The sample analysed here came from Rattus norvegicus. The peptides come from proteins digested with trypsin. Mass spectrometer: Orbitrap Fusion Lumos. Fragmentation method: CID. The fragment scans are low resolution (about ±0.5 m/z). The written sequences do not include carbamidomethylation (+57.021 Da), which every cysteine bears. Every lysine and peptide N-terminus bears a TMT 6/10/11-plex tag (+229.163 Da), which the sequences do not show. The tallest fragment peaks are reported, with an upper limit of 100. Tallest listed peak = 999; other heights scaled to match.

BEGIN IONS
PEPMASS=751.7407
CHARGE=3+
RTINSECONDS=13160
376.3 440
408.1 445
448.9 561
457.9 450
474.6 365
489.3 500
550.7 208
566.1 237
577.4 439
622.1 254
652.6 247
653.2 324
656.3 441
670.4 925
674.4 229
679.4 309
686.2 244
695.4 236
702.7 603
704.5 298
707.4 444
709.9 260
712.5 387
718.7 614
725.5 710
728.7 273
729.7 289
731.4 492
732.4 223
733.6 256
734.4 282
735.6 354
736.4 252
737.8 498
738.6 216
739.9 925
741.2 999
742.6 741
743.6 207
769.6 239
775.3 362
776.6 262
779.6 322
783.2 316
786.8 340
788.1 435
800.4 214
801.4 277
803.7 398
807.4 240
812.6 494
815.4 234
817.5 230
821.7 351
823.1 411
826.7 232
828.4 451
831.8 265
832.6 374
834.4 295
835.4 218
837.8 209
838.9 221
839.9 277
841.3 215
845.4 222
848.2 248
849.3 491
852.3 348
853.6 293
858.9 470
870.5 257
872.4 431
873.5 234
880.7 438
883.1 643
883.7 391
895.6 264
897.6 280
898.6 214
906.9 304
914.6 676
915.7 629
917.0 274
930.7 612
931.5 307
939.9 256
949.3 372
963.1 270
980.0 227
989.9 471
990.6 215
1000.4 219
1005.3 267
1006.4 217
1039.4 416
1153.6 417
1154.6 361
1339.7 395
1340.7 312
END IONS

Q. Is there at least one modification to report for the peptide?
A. Yes, specifically oxidation on M8.

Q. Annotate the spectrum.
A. y1 at 376.3 | y2 at 489.3 | y4 at 704.5 | y5 at 817.5 | y6 at 914.6 | y7 2+ at 550.7 | y9 2+ at 653.2 | b8 at 1153.6 | b8 2+ at 577.4 | b9 at 1339.7 | b9 2+ at 670.4 | b10 2+ at 718.7 | b11 2+ at 775.3 | b12 2+ at 832.6 | b13 2+ at 883.1 | b14 2+ at 939.9 | y6-NH3 at 897.6 | b10-H2O 2+ at 709.9 | b8 M+1 at 1154.6 | b9 M+1 at 1340.7

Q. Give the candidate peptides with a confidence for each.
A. FTCPLTGM[Oxidation]WPINTLK
Posterior probability: 99%

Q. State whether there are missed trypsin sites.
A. No site was missed.